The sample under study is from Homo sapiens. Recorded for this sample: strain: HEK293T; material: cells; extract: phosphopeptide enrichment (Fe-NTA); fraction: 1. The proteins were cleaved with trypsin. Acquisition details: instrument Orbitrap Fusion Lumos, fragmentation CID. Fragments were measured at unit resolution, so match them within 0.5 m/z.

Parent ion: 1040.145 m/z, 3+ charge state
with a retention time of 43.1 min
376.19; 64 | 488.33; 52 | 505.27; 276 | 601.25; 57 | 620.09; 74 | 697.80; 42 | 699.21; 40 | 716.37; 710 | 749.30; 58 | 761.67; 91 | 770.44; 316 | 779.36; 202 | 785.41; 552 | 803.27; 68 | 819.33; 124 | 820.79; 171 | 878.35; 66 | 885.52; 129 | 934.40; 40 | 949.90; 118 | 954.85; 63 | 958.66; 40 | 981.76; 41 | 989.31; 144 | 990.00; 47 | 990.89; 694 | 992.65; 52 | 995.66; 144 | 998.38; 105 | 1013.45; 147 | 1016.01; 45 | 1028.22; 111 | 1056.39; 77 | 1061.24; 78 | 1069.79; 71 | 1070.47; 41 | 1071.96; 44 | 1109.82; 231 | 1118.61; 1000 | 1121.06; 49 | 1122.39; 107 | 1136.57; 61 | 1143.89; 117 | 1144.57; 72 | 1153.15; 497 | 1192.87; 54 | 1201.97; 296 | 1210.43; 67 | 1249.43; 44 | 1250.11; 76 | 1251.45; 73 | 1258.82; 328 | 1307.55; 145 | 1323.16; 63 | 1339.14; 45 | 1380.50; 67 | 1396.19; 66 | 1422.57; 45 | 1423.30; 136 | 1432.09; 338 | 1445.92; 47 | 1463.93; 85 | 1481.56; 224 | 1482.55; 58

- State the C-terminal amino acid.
  That is lysine (K).

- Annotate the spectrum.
  376.19  y1+
505.27  y2+
601.25  b4+
697.80  b9++
699.21  b5-NH3+
716.37  b5+
749.30  y4+
761.67  b10++
770.44  b11-H3PO4++
785.41  b6-H3PO4+
819.33  b11++
820.79  b12-H3PO4++
878.35  y5+
885.52  b13-H3PO4++
934.40  b13++
949.90  b14-H3PO4++
989.31  y6-H2O+
990.00  b14-H2O++
1056.39  b15++
1071.96  b16-H3PO4++
1109.82  y15-H2O++ or y15-NH3++
1118.61  y15++
1121.06  b16++
1122.39  y7+
1136.57  b17-H3PO4++
1153.15  y16-H3PO4++
1201.97  y16++
1210.43  y17-H3PO4++
1250.11  b18++
1251.45  y8+
1258.82  b19-H3PO4++
1323.16  b20-H3PO4++
1339.14  y20-H3PO4++
1380.50  y9+
1481.56  y10+
1482.55  y10+ isotope

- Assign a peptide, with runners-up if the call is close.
  1. (tmt)-NGSLDS(ph)PGK(tmt)QDTEEDEEEDEK(tmt) (near certain)